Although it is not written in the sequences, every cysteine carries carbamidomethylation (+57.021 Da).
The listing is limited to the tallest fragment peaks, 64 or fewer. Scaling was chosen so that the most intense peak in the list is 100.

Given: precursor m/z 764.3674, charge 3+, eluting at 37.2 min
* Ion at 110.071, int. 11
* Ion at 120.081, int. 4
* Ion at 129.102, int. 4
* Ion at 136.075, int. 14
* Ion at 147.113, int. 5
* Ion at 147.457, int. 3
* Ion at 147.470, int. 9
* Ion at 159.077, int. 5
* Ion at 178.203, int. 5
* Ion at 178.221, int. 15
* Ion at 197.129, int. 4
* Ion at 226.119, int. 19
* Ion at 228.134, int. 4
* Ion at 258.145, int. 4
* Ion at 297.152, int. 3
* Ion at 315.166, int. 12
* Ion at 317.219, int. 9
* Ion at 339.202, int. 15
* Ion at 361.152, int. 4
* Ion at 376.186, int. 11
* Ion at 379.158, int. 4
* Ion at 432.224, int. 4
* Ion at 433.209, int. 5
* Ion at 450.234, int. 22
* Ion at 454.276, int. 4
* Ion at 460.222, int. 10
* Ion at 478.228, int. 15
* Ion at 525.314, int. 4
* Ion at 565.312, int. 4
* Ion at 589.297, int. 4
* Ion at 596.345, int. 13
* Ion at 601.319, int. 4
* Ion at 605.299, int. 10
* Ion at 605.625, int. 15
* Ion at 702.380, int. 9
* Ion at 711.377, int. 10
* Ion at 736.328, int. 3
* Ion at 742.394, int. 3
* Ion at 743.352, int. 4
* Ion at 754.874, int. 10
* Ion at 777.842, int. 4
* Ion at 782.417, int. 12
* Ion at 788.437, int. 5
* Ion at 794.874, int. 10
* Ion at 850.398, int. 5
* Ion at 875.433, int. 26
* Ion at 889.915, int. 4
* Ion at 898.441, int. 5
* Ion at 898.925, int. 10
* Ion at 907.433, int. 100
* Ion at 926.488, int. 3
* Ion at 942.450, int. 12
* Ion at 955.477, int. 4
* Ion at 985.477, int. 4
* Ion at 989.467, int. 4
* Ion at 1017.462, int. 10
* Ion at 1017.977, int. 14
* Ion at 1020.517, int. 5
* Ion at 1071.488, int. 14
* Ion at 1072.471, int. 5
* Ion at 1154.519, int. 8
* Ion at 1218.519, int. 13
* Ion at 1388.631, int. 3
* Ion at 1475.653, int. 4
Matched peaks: 147.113 (y1 +K); 317.219 (y3 +GL); 454.276 (y4 +H); 525.314 (y5 +A); 596.345 (y6 +A); 711.377 (y7 +D); 782.417 (y8 +A); 942.450 (y9 +C); 1071.488 (y10 +E); 1218.519 (y11 +M(ox)); 1388.631 (y13 +AV); 1475.653 (y14 +S); 794.874 (y15^2+ +L); 907.433 (y17^2+ +PQ); 1017.462 (y19^2+ +GY); 159.077 (b2 +TG); 258.145 (b3 +V); 315.166 (b4 +G); 478.228 (b5 +Y); 129.102 (y1-H2O); 1154.519 (y11-CH4SO); 850.398 (y16-NH3^2+); 875.433 (y17-CH4SO^2+); 898.925 (y17-NH3^2+); 985.477 (y19-CH4SO^2+); 297.152 (b4-H2O); 460.222 (b5-H2O); 450.234 (a5); 226.119 (internal PQ); 339.202 (internal PQL); 110.071 (Imm-H); 136.075 (Imm-Y); 1017.977 (y19^2+ 13C)
Peptide candidates: {"TGVGYPQLSAVM(ox)ECADAAHGLK": "confident"}
Modifications: oxidation on M12
Molecular formula: C97H155N27O33S2
Mass error: +3.6 ppm
Bonds covered: 17 of 21
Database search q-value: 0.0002
Order not fixed by the main ion series: T1-G2, P6-Q7, A10-V11, G20-L21
Probable second peptide in the scan: VAGHPNIVINNAAGNFISPTER/3 at m/z 764.40, with 228.134 (b3); 589.297 (y5); 702.380 (y6); 788.437 (b8); 1020.517 (y9)

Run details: The sample: run type: standard; material: synthetic tryptic peptide pool. Note that the data were acquired on Orbitrap Fusion ETD with HCD fragmentation. The sample consists of synthetic peptides.